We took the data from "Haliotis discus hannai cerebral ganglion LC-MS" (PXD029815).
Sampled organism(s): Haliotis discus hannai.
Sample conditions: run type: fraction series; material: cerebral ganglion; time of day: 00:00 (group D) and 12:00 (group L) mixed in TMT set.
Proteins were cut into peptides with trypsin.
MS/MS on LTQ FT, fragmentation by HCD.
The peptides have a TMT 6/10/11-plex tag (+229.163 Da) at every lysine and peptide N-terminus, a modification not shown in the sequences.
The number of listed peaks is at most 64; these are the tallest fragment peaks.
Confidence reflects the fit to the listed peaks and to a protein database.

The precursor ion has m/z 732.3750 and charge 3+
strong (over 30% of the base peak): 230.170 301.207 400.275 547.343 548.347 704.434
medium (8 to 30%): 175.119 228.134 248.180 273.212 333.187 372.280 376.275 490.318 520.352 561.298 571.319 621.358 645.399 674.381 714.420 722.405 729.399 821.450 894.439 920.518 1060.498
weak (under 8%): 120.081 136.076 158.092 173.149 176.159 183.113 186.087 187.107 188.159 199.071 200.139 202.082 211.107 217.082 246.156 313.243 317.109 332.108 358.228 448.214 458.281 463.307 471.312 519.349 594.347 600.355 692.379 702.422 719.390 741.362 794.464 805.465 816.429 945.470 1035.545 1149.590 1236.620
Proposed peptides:
1. QIEESEDVANLTM(+15.99)NK (confidence 0.75)
Explained peaks:
mz,ion
376.275,y1
490.318,y2
358.228,b1
471.312,b2
600.355,b3
729.399,b4
816.429,b5
945.470,b6
1060.498,b7
230.170,cleaved tag